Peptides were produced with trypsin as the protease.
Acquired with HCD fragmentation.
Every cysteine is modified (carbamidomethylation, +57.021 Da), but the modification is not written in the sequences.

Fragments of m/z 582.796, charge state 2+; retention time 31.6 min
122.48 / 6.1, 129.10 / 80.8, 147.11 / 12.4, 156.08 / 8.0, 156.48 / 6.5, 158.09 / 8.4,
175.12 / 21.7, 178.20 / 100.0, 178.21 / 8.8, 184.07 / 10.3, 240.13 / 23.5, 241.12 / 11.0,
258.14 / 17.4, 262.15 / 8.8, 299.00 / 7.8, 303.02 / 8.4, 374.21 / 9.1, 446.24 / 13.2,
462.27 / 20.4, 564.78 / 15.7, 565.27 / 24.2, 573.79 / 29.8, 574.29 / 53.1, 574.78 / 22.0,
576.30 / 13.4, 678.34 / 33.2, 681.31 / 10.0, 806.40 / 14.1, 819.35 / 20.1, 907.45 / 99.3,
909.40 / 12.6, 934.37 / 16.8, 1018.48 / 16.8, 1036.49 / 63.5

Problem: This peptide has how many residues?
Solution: It contains 10 residues.

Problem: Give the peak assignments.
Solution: 158.09 is y1-NH3+; 175.12 is y1+; 240.13 is b2-H2O+; 241.12 is b2-NH3+; 258.14 is b2+; 262.15 is y2+; 462.27 is y4+; 573.79 is precursor-H2O++; 574.29 is precursor-NH3++; 678.34 is y6+; 806.40 is y7+; 907.45 is y8+; 1018.48 is y9-H2O+; 1036.49 is y9+

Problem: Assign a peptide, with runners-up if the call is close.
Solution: KETQTDSISR
Match probability: 99%

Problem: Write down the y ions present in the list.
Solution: y1, y2, y4, y6, y7, y8 and y9.

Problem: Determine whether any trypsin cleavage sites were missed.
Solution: 1, C-terminal to K1.

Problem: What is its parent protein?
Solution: Protein phosphatase 1 regulatory subunit 12A (PPP1R12A, O14974), residues 880 to 889.

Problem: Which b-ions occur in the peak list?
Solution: b2.